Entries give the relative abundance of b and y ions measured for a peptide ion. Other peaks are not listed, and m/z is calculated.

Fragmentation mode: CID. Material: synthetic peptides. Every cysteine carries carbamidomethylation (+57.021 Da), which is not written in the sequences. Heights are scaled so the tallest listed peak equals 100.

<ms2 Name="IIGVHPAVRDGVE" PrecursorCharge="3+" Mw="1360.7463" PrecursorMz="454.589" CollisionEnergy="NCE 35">
<mz>227.175 421.722 490.251 568.296 624.838 842.437</mz>
<ab>5 2 1 100 7 2</ab>
<ann>"b2" "y8++" "y9++" "y11++" "y12++" "y8"</ann>
</ms2>

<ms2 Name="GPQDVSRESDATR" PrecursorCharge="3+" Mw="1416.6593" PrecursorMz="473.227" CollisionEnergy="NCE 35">
<mz>155.081 276.167 283.140 347.204 370.688 398.167 417.707 435.209 461.223 462.231 497.235 510.757 536.239 549.263 568.271 584.267 632.300 678.305</mz>
<ab>4 1 2 8 4 7 7 8 55 15 7 30 6 6 100 1 72 4</ab>
<ann>"b2" "y2" "b3" "y3" "b7++" "b4" "y7++" "b8++" "y8++" "y4" "b5" "y9++" "b10++" "y5" "y10++" "b6" "y11++" "y6"</ann>
</ms2>

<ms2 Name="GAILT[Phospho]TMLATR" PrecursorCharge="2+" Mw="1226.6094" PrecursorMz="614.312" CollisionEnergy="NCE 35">
<mz>175.119 242.150 276.167 296.168 347.204 355.234 460.288 493.741 536.248 550.283 585.801 591.328 637.296 692.376 768.336 873.390 881.420 952.457 986.474 1053.505 1099.558</mz>
<ab>5 17 52 1 100 11 58 13 9 48 22 79 5 23 10 39 22 25 25 11 1</ab>
<ann>"y1" "b3" "y2" "y5++" "y3" "b4" "y4" "y8++" "b5" "y9++" "y10++" "y5" "b6" "y6" "b7" "y7" "b8" "b9" "y8" "b10" "y9"</ann>
</ms2>

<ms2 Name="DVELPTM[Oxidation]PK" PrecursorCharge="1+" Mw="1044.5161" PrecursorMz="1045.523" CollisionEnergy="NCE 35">
<mz>344.145 391.201 457.229 492.249 554.282 589.301 655.330 702.385 802.365 831.428 899.418 930.496</mz>
<ab>4 5 8 4 4 88 5 100 33 14 10 41</ab>
<ann>"b3" "y3" "b4" "y4" "b5" "y5" "b6" "y6" "b7" "y7" "b8" "y8"</ann>
</ms2>

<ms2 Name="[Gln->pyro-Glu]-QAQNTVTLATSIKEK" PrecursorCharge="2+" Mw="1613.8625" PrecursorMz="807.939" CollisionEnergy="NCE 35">
<mz>276.155 311.135 404.250 425.178 517.334 526.226 545.329 595.853 604.366 625.294 652.875 705.414 716.904 726.342 776.451 839.426 889.535 910.463 990.583 1011.511 1089.651 1190.699 1304.742 1468.764</mz>
<ab>3 7 7 4 4 35 2 2 14 5 8 27 2 10 69 2 29 7 100 3 34 10 3 4</ab>
<ann>"y2" "b3" "y3" "b4" "y4" "b5" "y10++" "y11++" "y5" "b6" "y12++" "y6" "y13++" "b7" "y7" "b8" "y8" "b9" "y9" "b10" "y10" "y11" "y12" "b14"</ann>
</ms2>

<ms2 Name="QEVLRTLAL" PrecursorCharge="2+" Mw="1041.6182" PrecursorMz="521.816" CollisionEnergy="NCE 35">
<mz>203.139 258.108 420.751 456.269 573.372 686.456 785.524 840.494</mz>
<ab>67 11 22 100 44 33 22 22</ab>
<ann>"y2" "b2" "b7++" "b8++" "y5" "y6" "y7" "b7"</ann>
</ms2>

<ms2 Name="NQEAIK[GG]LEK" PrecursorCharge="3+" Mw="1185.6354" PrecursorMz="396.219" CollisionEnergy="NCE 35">
<mz>147.113 195.123 243.109 276.155 316.192 372.151 372.734 389.239 408.253 443.188 456.251 472.774 520.772 536.803 556.273 631.377 744.461 798.410</mz>
<ab>25 2 56 40 83 18 31 80 39 51 4 54 16 100 71 34 2 5</ab>
<ann>"y1" "y3++" "b2" "y2" "y4++" "b3" "y5++" "y3" "y6++" "b4" "b7++" "y7++" "b8++" "y8++" "b5" "y4" "y5" "b6"</ann>
</ms2>

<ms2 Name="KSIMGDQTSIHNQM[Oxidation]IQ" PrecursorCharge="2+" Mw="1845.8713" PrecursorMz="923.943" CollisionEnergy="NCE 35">
<mz>407.196 460.259 517.280 535.254 599.798 632.307 649.297 656.819 665.806 694.317 720.849 759.837 760.366 786.356 794.366 816.379 850.908 859.895 861.413 899.440 948.445 986.472 1061.530 1087.520 1198.589 1215.579 1312.631 1330.606 1387.627 1440.690 1518.667 1718.784</mz>
<ab>2 3 2 2 1 18 6 2 2 1 9 3 9 33 37 4 100 22 9 7 4 8 21 8 30 7 10 2 8 6 5 1</ab>
<ann>"y3" "b4" "b5" "y4" "b11++" "b6" "y5" "b12++" "y11++" "y12++" "b13++" "y13++" "b7" "y6" "b14++" "y14++" "b15++" "y15++" "b8" "y7" "b9" "y8" "b10" "y9" "b11" "y10" "b12" "y11" "y12" "b13" "y13" "y15"</ann>
</ms2>

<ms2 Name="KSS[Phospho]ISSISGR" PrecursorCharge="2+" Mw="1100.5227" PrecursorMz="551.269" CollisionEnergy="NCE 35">
<mz>175.119 216.134 232.140 260.148 303.664 319.172 335.644 360.206 383.133 392.186 432.257 435.702 443.705 464.213 487.221 496.217 519.289 583.249 606.321 670.281 719.405 783.365 870.397 886.403 927.418 973.435</mz>
<ab>4 18 6 1 5 25 2 3 5 1 15 4 5 3 79 5 68 4 100 2 85 7 2 25 4 25</ab>
<ann>"y1" "b2" "y2" "y5++" "y6++" "y3" "b6++" "y7++" "b3" "b7++" "y4" "b8++" "y8++" "b9++" "y9++" "b4" "y5" "b5" "y6" "b6" "y7" "b7" "b8" "y8" "b9" "y9"</ann>
</ms2>

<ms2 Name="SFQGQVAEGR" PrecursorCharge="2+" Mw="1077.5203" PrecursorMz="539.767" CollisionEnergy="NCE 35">
<mz>175.119 232.140 235.108 361.183 363.166 420.188 422.717 432.220 496.251 531.289 548.246 647.315 659.347 716.369 718.352 844.427 847.394 904.416</mz>
<ab>2 18 12 23 10 5 94 48 7 100 4 26 11 76 13 33 15 3</ab>
<ann>"y1" "y2" "b2" "y3" "b3" "b4" "y8++" "y4" "y9++" "y5" "b5" "b6" "y6" "y7" "b7" "y8" "b8" "b9"</ann>
</ms2>

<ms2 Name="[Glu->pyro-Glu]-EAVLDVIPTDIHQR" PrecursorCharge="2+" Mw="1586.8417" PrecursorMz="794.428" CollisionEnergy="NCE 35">
<mz>282.145 303.178 395.229 433.728 440.236 510.256 539.804 553.320 597.317 609.324 653.859 668.347 722.408 769.395 866.448 979.532 1078.600 1193.627 1285.679</mz>
<ab>2 1 5 4 3 39 2 9 2 39 2 2 10 2 100 22 4 2 2</ab>
<ann>"b3" "y2" "b4" "y7++" "y3" "b5" "y9++" "y4" "y10++" "b6" "y11++" "y5" "b7" "y6" "y7" "y8" "y9" "y10" "b12"</ann>
</ms2>

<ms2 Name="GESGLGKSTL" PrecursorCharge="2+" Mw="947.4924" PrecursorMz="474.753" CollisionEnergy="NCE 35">
<mz>187.071 233.150 274.103 309.695 315.166 320.182 331.125 381.721 409.206 444.209 448.277 501.230 505.298 618.382 629.325 675.404 716.357 762.436 817.405</mz>
<ab>20 7 11 2 1 5 3 22 13 45 23 4 100 15 12 21 9 57 41</ab>
<ann>"b2" "y2" "b3" "y6++" "b7++" "y3" "b4" "y8++" "b9++" "b5" "y4" "b6" "y5" "y6" "b7" "y7" "b8" "y8" "b9"</ann>
</ms2>

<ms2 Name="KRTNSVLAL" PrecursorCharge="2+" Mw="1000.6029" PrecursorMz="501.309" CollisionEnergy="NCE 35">
<mz>203.139 285.203 316.223 343.701 386.251 400.243 415.292 435.761 437.261 587.326 686.394 799.478 870.516 873.515</mz>
<ab>12 4 5 3 30 35 1 100 2 2 22 26 10 2</ab>
<ann>"y2" "b2" "y3" "b6++" "b3" "b7++" "y4" "b8++" "y8++" "b5" "b6" "b7" "b8" "y8"</ann>
</ms2>

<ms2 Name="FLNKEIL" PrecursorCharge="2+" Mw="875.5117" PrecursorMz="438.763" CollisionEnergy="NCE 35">
<mz>132.102 245.186 261.160 316.674 365.229 373.216 375.203 502.324 503.298 616.366 632.340 729.451 745.424</mz>
<ab>15 6 27 1 3 19 3 4 4 78 17 5 100</ab>
<ann>"y1" "y2" "b2" "b5++" "y6++" "b6++" "b3" "y4" "b4" "y5" "b5" "y6" "b6"</ann>
</ms2>